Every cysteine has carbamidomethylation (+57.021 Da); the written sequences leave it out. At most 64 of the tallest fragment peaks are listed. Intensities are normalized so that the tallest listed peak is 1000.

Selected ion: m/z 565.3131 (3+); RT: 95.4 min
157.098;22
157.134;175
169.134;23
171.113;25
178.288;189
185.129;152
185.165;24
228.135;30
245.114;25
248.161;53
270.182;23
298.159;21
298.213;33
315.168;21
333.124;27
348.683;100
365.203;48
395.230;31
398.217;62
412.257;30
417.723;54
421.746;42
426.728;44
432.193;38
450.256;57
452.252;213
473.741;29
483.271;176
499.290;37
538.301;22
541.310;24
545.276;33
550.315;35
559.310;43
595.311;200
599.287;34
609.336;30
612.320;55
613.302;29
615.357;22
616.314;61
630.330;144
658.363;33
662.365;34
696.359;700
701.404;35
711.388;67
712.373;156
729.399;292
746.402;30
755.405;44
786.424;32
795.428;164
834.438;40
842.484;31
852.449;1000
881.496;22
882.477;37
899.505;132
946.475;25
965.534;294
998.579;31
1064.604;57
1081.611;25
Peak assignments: 248.16 y2 +TK, 395.23 y3 +F, 452.25 y4 +G, 595.31 y5 +E[Methyl], 298.16 y5 2+, 696.36 y6 +T, 348.68 y6 2+, 795.43 y7 +V, 398.22 y7 2+, 852.45 y8 +G, 426.73 y8 2+, 965.53 y9 +I, 483.27 y9 2+, 1064.60 y10 +V, 755.41 y14 2+, 185.13 b2 +AL, 298.21 b3 +L, 412.26 b4 +N, 499.29 b5 +S, 630.33 b6 +M, 729.40 b7 +V, 842.48 b8 +I, 899.51 b9 +G, 998.58 b10 +V, 834.44 y8-H2O, 417.72 y8-H2O 2+, 746.40 y14-H2O 2+, 612.32 b6-H2O, 613.30 b6-NH3, 711.39 b7-H2O, 712.37 b7-NH3, 881.50 b9-H2O, 882.48 b9-NH3, 1081.61 b11-H2O, 157.13 a2, 701.40 a7, 559.31 parent-H2O 3+, 157.10 internal GV, 171.11 internal IG, 228.14 internal LN, 245.11 internal TE[Methyl], 270.18 internal VIG, 315.17 internal LNS, 333.12 internal NSM, 432.19 internal NSMV
Peptide candidates:
- ALLNSMVIGVTE[Methyl]GFTK, probability 0.90
Explained intensity: 86% | Bonds covered: 13 of 15 | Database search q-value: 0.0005 | From protein: Large ribosomal subunit protein uL6 (rplF, P0AG57) | Taxon: Escherichia coli | Measured neutral mass: 1692.917 Da | Order not fixed by the main ion series: A1-L2, T15-K16

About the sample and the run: Taxonomy: Escherichia coli. Cleavage enzyme: trypsin. Fragmentation by HCD; spectra measured on Orbitrap Fusion Lumos.